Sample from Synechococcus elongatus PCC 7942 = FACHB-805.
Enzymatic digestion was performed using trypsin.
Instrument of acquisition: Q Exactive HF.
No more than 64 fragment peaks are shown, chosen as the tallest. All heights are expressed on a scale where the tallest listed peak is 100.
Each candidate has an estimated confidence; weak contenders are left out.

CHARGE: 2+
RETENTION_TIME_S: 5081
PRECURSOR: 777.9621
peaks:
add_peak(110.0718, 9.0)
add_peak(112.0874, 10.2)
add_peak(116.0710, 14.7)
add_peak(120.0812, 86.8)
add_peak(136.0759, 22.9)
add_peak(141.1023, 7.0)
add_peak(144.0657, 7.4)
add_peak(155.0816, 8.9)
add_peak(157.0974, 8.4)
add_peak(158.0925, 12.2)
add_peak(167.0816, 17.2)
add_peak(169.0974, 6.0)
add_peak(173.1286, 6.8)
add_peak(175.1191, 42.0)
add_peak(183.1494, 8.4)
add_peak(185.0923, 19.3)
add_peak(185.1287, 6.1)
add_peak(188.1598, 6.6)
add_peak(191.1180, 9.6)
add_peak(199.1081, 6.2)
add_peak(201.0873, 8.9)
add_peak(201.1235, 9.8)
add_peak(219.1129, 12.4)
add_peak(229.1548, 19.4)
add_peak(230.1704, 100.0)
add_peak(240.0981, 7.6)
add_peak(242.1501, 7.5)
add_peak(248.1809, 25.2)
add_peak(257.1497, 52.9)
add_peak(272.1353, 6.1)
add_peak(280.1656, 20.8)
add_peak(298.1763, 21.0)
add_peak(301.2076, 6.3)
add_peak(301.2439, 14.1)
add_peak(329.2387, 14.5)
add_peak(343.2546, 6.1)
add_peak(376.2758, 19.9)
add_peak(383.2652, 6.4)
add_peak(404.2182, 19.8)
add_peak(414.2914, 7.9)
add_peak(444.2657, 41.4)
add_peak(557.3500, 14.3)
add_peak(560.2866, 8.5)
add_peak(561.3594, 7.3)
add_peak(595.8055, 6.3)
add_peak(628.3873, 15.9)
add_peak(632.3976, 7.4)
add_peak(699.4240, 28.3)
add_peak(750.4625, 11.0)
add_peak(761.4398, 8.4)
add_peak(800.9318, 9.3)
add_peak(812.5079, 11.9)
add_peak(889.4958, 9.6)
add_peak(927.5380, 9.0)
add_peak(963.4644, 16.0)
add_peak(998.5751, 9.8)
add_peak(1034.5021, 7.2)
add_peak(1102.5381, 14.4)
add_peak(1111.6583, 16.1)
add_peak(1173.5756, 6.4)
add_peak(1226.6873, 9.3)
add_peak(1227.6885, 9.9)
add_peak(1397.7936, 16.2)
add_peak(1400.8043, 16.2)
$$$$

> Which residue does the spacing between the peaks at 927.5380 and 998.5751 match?
Observed 71.0371, residue mass 71.0371, matched to alanine (A).

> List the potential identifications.
[+229.1629]-VDLAAIQAAIAGGR [99%]

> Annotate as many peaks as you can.
112.09 is Imm-R-NH3, 158.09 is y1-NH3, 175.12 is y1, 230.17 is cleaved tag, 242.15 is internal IAG, 272.14 is y3-NH3, 301.24 is a1, 329.24 is b1, 444.27 is b2, 557.35 is b3, 628.39 is b4, 699.42 is b5, 812.51 is b6, 927.54 is y10, 998.58 is y11, 1111.66 is y12, 1226.69 is y13, 1227.69 is y13 13C